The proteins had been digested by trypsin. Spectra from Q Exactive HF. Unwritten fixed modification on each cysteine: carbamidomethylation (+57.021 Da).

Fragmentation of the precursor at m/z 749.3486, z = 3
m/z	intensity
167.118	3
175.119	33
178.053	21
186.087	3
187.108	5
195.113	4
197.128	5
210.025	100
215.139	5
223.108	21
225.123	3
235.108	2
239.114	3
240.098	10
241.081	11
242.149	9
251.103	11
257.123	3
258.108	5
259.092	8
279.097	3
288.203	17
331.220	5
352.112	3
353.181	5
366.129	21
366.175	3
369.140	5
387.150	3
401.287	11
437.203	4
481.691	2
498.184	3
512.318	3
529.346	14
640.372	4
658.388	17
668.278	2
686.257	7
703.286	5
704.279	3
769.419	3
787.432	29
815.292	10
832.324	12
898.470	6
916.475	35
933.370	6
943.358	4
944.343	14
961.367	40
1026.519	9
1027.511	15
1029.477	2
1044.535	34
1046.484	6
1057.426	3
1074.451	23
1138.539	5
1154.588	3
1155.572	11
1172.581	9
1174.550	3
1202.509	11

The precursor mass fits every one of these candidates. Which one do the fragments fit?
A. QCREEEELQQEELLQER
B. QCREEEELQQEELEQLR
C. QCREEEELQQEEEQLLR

Result: C, QCREEEELQQEEEQLLR.

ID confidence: confident, 99%
Ions assigned: 175.119 (y1) | 240.098 (internal QE-H2O) | 241.081 (internal EE-H2O) | 242.149 (internal LQ) | 257.123 (internal QQ) | 258.108 (internal QE) | 259.092 (internal EE) | 288.203 (y2) | 369.140 (internal QEE-H2O) | 387.150 (internal QEE) | 401.287 (y3) | 512.318 (y4-NH3) | 529.346 (y4) | 640.372 (y5-H2O) | 658.388 (y5) | 686.257 (b5-NH3) | 703.286 (b5) | 769.419 (y6-H2O) | 787.432 (y6) | 815.292 (b6-NH3) | 832.324 (b6) | 898.470 (y7-H2O) | 916.475 (y7) | 933.370 (a7) | 943.358 (b7-H2O) | 944.343 (b7-NH3) | 961.367 (b7) | 1026.519 (y8-H2O) | 1027.511 (y8-NH3) | 1044.535 (y8) | 1057.426 (b8-NH3) | 1074.451 (b8) | 1154.588 (y9-H2O) | 1155.572 (y9-NH3) | 1172.581 (y9) | 1202.509 (b9)